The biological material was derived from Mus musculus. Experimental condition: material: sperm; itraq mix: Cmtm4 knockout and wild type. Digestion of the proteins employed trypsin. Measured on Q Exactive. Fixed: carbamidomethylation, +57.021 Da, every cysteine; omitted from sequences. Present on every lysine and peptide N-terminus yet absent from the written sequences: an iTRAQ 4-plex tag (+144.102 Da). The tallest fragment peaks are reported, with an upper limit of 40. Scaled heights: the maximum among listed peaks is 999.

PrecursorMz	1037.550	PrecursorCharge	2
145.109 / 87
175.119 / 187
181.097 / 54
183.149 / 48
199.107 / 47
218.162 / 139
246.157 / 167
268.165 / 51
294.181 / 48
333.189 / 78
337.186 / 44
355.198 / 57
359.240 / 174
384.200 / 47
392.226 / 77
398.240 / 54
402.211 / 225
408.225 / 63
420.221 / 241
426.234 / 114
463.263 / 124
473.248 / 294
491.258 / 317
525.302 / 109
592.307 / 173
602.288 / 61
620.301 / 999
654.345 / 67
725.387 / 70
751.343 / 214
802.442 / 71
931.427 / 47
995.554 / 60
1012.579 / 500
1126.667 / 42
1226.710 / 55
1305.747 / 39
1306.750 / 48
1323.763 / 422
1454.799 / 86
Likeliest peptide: TSSAEMPTIPLGSAVEAIR
Reliability: near certain
Runners-up: none
Molecular formula: C86[13C]3H152N23[15N]O30S | Intensity explained: 92% | Backbone bonds with an ion: 11 of 18 | Organism: Mus musculus | Residues the ladder does not order: T8-I9, P10-L11, G12-E16, A17-I18
Fragment assignments:
145.109 / 87 (whole tag)
175.119 / 187 (y1)
181.097 / 54 (PT-H2O internal)
183.149 / 48 (n/a)
199.107 / 47 (PT internal)
218.162 / 139 (a1)
246.157 / 167 (b1)
268.165 / 51 (PLG internal)
294.181 / 48 (n/a)
333.189 / 78 (b2)
337.186 / 44 (n/a)
355.198 / 57 (PLGS internal)
359.240 / 174 (y3)
384.200 / 47 (n/a)
392.226 / 77 (a3)
398.240 / 54 (n/a)
402.211 / 225 (b3-H2O)
408.225 / 63 (n/a)
420.221 / 241 (b3)
426.234 / 114 (PLGSA internal)
463.263 / 124 (a4)
473.248 / 294 (b4-H2O)
491.258 / 317 (b4)
525.302 / 109 (PLGSAV internal)
592.307 / 173 (a5)
602.288 / 61 (b5-H2O)
620.301 / 999 (b5)
654.345 / 67 (n/a)
725.387 / 70 (n/a)
751.343 / 214 (b6)
802.442 / 71 (y8)
931.427 / 47 (b8-H2O)
995.554 / 60 (y10-NH3)
1012.579 / 500 (y10)
1126.667 / 42 (n/a)
1226.710 / 55 (y12)
1305.747 / 39 (y13-H2O)
1306.750 / 48 (y13-H2O iso1)
1323.763 / 422 (y13)
1454.799 / 86 (y14)